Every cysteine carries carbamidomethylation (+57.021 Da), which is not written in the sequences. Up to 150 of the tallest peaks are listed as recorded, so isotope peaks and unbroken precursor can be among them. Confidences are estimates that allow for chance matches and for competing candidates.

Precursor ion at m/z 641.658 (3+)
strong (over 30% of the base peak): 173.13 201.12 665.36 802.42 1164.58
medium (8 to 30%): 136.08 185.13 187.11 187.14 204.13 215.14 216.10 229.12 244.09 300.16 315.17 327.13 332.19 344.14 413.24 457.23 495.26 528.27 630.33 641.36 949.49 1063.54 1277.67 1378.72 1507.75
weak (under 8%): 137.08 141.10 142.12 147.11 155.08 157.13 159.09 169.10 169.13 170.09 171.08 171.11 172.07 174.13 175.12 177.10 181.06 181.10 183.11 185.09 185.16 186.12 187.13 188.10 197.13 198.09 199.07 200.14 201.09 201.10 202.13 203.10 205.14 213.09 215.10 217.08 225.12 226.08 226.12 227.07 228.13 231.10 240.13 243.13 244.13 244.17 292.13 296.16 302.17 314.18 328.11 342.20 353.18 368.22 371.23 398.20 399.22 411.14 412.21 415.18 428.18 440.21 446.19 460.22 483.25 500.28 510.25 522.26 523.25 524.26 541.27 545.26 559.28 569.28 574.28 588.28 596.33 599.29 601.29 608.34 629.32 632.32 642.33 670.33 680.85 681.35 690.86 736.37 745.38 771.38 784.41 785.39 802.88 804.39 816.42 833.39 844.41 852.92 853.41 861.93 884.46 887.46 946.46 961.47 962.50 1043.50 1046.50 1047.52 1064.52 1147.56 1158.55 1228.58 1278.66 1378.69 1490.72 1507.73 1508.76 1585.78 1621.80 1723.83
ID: SLTNETLTNFHGIYQGK
Est. probability: 99%
Modifications: none | Elemental formula: C85H131N23O28 | Intensity explained: 64% | Bond coverage: 15 of 16 | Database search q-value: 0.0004 | Precursor neutral mass: 1921.952 Da
Ions assigned:
136.08  imm(Y)
137.08  imm(Y) M+1
147.11  y1
171.11  int. GI
173.13  a2
174.13  a2 M+1
183.11  b2-H2O
186.12  y2-H2O
187.11  y2-NH3
187.13  y2-H2O M+1
187.14  int. LT-CO
188.10  int. TN-CO
197.13  int. LT-H2O
198.09  int. TN-H2O
201.12  b2
202.13  b2 M+1
203.10  int. ET-CO
204.13  y2
205.14  y2 M+1
213.09  int. ET-H2O
215.14  int. LT
216.10  int. TN
226.08  int. NE-H2O
231.10  int. ET
244.09  int. NE
292.13  int. YQ
296.16  y5-NH3²⁺
302.17  b3
315.17  y3-NH3
332.19  y3
398.20  b4-H2O
446.19  int. TNET
495.26  y4
541.27  y14³⁺
545.26  b5
574.28  y10-NH3²⁺
608.34  y5
630.33  y11-H2O²⁺
665.36  y6
680.85  y12-H2O²⁺
681.35  y12-NH3²⁺
745.38  y13-H2O²⁺
785.39  y7-NH3
802.42  y7
802.88  y14-NH3²⁺
852.92  y15-H2O²⁺
853.41  y15-NH3²⁺
861.93  y15²⁺
949.49  y8
1046.50  y9-NH3
1063.54  y9
1147.56  y10-NH3
1164.58  y10
1277.67  y11
1378.72  y12
1490.72  y13-NH3
1507.75  y13
1508.76  y13 M+1
1621.80  y14

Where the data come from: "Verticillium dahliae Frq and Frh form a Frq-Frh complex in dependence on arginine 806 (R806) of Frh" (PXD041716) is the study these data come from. Sample from Verticillium dahliae JR2. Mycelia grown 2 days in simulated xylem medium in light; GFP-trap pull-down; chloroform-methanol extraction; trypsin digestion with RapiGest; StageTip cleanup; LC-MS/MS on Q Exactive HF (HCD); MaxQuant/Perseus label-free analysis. Sample details: strain: JR2; material: mycelium; medium: simulated xylem medium; time: 2 days; extract: GFP pull-down eluate. The protease used was trypsin. Tandem mass spectra were obtained on Q Exactive HF. Charge deconvolution was applied to those fragments whose charge was readable.